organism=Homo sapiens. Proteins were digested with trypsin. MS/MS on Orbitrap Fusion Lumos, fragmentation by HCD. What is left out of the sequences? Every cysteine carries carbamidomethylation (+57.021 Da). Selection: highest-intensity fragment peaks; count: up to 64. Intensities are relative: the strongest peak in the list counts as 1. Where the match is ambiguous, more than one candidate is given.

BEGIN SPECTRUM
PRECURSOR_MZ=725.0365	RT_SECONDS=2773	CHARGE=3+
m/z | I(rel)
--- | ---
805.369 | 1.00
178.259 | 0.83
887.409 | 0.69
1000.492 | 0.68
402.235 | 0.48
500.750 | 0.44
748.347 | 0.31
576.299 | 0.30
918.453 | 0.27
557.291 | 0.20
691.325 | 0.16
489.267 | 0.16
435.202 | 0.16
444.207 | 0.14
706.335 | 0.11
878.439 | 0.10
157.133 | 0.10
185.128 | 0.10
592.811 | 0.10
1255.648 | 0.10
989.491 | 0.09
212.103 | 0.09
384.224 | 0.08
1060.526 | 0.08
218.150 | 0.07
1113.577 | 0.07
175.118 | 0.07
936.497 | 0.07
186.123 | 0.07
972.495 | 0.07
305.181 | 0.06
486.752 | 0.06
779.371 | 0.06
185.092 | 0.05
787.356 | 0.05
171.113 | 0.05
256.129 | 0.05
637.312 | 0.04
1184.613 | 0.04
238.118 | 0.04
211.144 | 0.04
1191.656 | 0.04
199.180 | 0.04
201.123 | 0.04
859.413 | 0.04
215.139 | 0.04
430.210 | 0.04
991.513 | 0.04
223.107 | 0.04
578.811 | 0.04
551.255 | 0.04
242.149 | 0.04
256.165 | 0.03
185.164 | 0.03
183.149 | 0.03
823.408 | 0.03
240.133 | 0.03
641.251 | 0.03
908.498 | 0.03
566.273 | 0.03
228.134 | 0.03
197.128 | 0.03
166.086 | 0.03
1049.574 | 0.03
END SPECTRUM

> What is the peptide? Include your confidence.
M[Oxidation]RYVASYLLAALGGN[Deamidated]SSPSAK
Match confidence: very strong, 99%

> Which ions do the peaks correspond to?
218.150 = y2, 305.181 = y3, 402.235 = y4, 489.267 = y5, 576.299 = y6, 691.325 = y7, 748.347 = y8, 805.369 = y9, 918.453 = y10, 989.491 = y11, 1060.526 = y12, 566.273 = b4, 637.312 = b5, 887.409 = b7, 444.207 = b7++, 1000.492 = b8, 500.750 = b8++, 1113.577 = b9, 557.291 = b9++, 1184.613 = b10, 592.811 = b10++, 1255.648 = b11, 201.123 = y2-NH3, 384.224 = y4-H2O, 787.356 = y9-H2O, 706.335 = b6-H2O, 823.408 = b7-CH4SO, 435.202 = b7-H2O++, 936.497 = b8-CH4SO, 1049.574 = b9-CH4SO, 1191.656 = b11-CH4SO, 859.413 = a7, 972.495 = a8, 157.133 = int LA-CO, 171.113 = int VA, 185.092 = int SP, 185.128 = int LA, 228.134 = int LGG, 238.118 = int PSA-H2O, 242.149 = int ALG, 256.129 = int PSA, 256.165 = int LAA